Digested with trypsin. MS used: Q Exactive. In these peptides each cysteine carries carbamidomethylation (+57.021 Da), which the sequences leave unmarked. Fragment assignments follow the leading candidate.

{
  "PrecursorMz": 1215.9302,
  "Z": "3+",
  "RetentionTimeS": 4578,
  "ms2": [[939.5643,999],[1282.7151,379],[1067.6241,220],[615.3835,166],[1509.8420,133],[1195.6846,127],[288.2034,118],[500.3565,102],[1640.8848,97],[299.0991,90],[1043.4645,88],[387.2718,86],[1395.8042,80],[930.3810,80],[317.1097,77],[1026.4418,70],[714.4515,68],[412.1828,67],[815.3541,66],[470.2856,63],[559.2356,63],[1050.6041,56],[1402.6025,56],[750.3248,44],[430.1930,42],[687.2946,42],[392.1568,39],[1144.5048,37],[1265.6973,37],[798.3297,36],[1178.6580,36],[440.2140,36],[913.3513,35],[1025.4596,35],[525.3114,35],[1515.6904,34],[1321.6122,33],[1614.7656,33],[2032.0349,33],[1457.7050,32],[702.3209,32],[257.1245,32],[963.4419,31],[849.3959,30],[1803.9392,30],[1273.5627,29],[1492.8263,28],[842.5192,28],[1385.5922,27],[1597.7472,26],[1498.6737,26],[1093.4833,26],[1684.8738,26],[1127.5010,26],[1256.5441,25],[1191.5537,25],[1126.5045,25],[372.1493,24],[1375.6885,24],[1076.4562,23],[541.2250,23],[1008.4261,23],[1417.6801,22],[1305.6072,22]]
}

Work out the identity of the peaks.
y2 +IR: 288.2034
y3 +V: 387.2718
y4 +L: 500.3565
y5 +D: 615.3835
y6 +V: 714.4515
y7 +Q: 842.5192
y8 +P: 939.5643
y8++: 470.2856
y9 +Q: 1067.6241
y10 +Q: 1195.6846
y11 +S: 1282.7151
y12 +L: 1395.8042
y13 +N: 1509.8420
y14 +M: 1640.8848
y15 +Y: 1803.9392
y17 +NN: 2032.0349
b3 +DNS: 317.1097
b4 +L: 430.1930
b5 +E: 559.2356
b6 +Q: 687.2946
b7 +Q: 815.3541
b8 +D: 930.3810
b9 +I: 1043.4645
b10 +T: 1144.5048
b11 +E: 1273.5627
b12 +E: 1402.6025
b13 +L: 1515.6904
b14 +V: 1614.7656
y9-NH3: 1050.6041
y9-H2O++: 525.3114
y10-NH3: 1178.6580
y11-NH3: 1265.6973
y13-NH3: 1492.8263
b3-H2O: 299.0991
b4-H2O: 412.1828
b5-H2O: 541.2250
b7-NH3: 798.3297
b8-NH3: 913.3513
b9-H2O: 1025.4596
b9-NH3: 1026.4418
b10-H2O: 1126.5045
int. QQ: 257.1245
int. QQD: 372.1493
int. NNY: 392.1568
int. PQVD: 440.2140
b10-H2O 13C: 1127.5010

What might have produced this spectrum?
DNSLEQQDITEELVNNYMNLSQQPQVDLVIR
Probability: 99%

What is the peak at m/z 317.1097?
m/z 317.1097 represents b3, namely the first 3 residues (DNS), charge 1+.

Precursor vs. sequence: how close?
Compared with the calculated m/z (1215.9282), the error amounts to +1.6 ppm.

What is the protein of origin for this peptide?
Ditrans,polycis-undecaprenyl-diphosphate synthase ((2E,6E)-farnesyl-diphosphate specific) (uppS, Q7N8P2), residues 163 to 193.